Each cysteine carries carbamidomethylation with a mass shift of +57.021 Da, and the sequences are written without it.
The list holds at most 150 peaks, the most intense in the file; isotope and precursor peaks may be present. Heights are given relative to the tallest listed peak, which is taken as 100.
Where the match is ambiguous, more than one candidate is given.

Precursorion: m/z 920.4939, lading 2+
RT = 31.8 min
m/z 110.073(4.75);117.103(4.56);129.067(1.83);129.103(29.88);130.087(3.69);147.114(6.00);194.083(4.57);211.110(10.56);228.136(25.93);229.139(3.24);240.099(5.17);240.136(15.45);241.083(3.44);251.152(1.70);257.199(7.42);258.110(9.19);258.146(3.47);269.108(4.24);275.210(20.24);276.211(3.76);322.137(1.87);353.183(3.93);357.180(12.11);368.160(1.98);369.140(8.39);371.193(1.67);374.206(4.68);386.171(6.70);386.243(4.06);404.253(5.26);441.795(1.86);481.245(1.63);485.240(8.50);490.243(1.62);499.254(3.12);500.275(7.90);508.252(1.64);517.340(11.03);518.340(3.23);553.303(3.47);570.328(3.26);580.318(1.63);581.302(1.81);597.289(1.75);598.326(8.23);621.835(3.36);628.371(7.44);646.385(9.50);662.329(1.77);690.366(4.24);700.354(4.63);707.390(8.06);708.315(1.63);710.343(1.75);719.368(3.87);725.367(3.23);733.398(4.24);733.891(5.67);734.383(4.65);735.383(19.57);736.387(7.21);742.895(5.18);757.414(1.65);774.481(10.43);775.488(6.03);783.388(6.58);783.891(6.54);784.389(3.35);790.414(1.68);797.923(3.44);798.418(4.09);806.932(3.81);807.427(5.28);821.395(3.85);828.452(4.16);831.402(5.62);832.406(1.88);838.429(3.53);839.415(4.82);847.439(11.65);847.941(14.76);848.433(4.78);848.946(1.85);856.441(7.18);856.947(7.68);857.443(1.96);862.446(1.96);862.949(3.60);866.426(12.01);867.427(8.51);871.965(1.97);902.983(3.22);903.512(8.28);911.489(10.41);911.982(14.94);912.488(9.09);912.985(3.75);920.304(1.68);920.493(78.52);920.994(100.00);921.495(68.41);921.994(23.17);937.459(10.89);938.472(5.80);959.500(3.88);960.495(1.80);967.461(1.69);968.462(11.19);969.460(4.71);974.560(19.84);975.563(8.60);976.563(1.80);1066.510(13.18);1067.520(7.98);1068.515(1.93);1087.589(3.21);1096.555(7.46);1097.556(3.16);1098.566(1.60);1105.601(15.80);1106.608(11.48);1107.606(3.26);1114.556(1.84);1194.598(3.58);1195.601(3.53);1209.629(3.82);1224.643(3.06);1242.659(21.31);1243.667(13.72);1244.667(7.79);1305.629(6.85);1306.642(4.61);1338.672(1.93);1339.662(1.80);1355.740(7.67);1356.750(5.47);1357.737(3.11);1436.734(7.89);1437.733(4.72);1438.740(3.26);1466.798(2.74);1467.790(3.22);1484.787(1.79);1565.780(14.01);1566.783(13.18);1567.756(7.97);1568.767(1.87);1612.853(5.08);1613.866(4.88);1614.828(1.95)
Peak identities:
| m/z | ion |
|---|---|
| 147.114 | y1 +K |
| 275.210 | y2 +K |
| 404.253 | y3 +E |
| 517.340 | y4 +L |
| 646.385 | y5 +E |
| 774.481 | y6 +K |
| 903.512 | y7 +E |
| 974.560 | y8 +A |
| 1105.601 | y9 +M |
| 553.303 | y9++ |
| 1242.659 | y10 +H |
| 621.835 | y10++ |
| 1355.740 | y11 +L |
| 1612.853 | y13 +EQ |
| 806.932 | y13++ |
| 228.136 | b2 +VQ |
| 357.180 | b3 +E |
| 485.240 | b4 +Q |
| 598.326 | b5 +L |
| 735.383 | b6 +H |
| 866.426 | b7 +M |
| 937.459 | b8 +A |
| 1066.510 | b9 +E |
| 1194.598 | b10 +K |
| 662.329 | b11++ +E |
| 1436.734 | b12 +L |
| 1565.780 | b13 +E |
| 783.388 | b13++ |
| 847.439 | b14++ +K |
| 129.103 | y1-H2O |
| 130.087 | y1-NH3 |
| 257.199 | y2-H2O |
| 386.243 | y3-H2O |
| 628.371 | y5-H2O |
| 1087.589 | y9-H2O |
| 1224.643 | y10-H2O |
| 1466.798 | y12-NH3 |
| 733.398 | y12-H2O++ |
| 733.891 | y12-NH3++ |
| 797.923 | y13-H2O++ |
| 798.418 | y13-NH3++ |
| 862.446 | y14-NH3++ |
| 211.110 | b2-NH3 |
| 580.318 | b5-H2O |
| 581.302 | b5-NH3 |
| 1305.629 | b11-H2O |
| 838.429 | b14-H2O++ |
| 570.328 | a5 |
| 707.390 | a6 |
| 911.489 | prec-H2O++ |
| 911.982 | prec-NH3++ |
| 920.493 | prec++ |
| 240.099 | QE-H2O internal |
| 240.136 | EK-H2O internal |
| 251.152 | LH internal |
| 258.110 | QE internal |
| 258.146 | EK internal |
| 269.108 | HM internal |
| 353.183 | EQL-H2O internal |
| 368.160 | QEQ-H2O internal |
| 371.193 | EQL internal |
| 386.171 | QEQ internal |
| 499.254 | QEQL internal |
| 500.275 | EKEL internal |
| 508.252 | EQLH internal |
| 110.073 | imm H |
| 229.139 | b2 isotope |
| 276.211 | y2 isotope |
| 518.340 | y4 isotope |
| 736.387 | b6 isotope |
| 775.488 | y6 isotope |
| 783.891 | b13++ isotope |
| 784.389 | b13++ 2nd isotope |
| 807.427 | y13++ isotope |
| 847.941 | b14++ isotope |
| 862.949 | y14-NH3++ isotope |
| 867.427 | b7 isotope |
| 912.488 | prec-NH3++ isotope |
| 912.985 | prec-NH3++ 2nd isotope |
| 920.994 | prec++ isotope |
| 921.495 | prec++ 2nd isotope |
| 921.994 | prec++ 3rd isotope |
| 975.563 | y8 isotope |
| 976.563 | y8 2nd isotope |
| 1067.520 | b9 isotope |
| 1068.515 | b9 2nd isotope |
| 1106.608 | y9 isotope |
| 1107.606 | y9 2nd isotope |
| 1195.601 | b10 isotope |
| 1243.667 | y10 isotope |
| 1244.667 | y10 2nd isotope |
| 1306.642 | b11-H2O isotope |
| 1356.750 | y11 isotope |
| 1437.733 | b12 isotope |
| 1438.740 | b12 2nd isotope |
| 1467.790 | y12-NH3 isotope |
| 1566.783 | b13 isotope |
| 1613.866 | y13 isotope |
Best candidate: VQEQLHMAEKELEKK
How sure: secure, 99%
PTMs: none; Share of listed intensity explained: 84%; Species: Homo sapiens; Order not shown by the fragments: V1-Q2

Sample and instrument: Source species: Homo sapiens. Digest: trypsin. The data were collected using HCD fragmentation.